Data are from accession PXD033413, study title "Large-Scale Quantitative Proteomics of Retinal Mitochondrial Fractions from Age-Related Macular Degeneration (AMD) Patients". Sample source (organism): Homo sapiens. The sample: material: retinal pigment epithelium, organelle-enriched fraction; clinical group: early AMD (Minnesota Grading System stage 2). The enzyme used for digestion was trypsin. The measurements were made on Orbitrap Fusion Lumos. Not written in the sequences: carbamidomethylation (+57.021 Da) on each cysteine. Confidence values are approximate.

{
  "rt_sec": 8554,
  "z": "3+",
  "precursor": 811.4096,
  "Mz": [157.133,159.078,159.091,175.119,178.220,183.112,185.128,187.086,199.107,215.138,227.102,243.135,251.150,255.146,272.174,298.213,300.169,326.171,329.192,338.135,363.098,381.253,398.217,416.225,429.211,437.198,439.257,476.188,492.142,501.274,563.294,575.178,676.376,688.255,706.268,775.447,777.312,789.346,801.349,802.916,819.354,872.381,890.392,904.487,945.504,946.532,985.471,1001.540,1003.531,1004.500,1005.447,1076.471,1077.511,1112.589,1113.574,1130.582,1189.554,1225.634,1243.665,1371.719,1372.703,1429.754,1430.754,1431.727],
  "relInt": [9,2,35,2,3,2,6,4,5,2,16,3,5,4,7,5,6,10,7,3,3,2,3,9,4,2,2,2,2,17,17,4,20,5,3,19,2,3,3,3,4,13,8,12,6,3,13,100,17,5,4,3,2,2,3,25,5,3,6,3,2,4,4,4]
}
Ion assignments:
m/z 175.119: y1 +R
m/z 272.174: y2 +P
m/z 329.192: y3 +G
m/z 416.225: y4 +S
m/z 563.294: y5 +F
m/z 676.376: y6 +L
m/z 775.447: y7 +V
m/z 904.487: y8 +E
m/z 1001.540: y9 +P
m/z 501.274: y9 2+
m/z 1130.582: y10 +E
m/z 1243.665: y11 +L
m/z 1429.754: y12 +W
m/z 185.128: b2 +AI
m/z 298.213: b3 +L
m/z 789.346: b7
m/z 890.392: b8 +T
m/z 1189.554: b10 +IW
m/z 255.146: y2-NH3
m/z 398.217: y4-H2O
m/z 872.381: b8-H2O
m/z 985.471: b9-H2O
m/z 157.133: a2
m/z 199.107: int EP-CO
m/z 215.138: int TI
m/z 227.102: int EP
m/z 243.135: int LE
m/z 300.169: int IW
m/z 326.171: int PEV
m/z 363.098: int CSD
m/z 429.211: int WLE
m/z 439.257: int PEVL
m/z 492.142: int CSDE
m/z 159.091: Imm-W
m/z 1430.754: y12 isotope
Rank 1: AILCSDETIWLEPEVLFSGPR
ID confidence: almost certain
PTMs: only the fixed ones
Chemical formula: C110H170N26O34S
Bonds covered: 16 of 20
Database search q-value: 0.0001
From protein: Retinoid isomerohydrolase (RPE65, Q16518)
Position in protein: 393-413
Protein's organism: Homo sapiens
Measured neutral mass: 2431.207 Da
Termini: one end was not made by the enzyme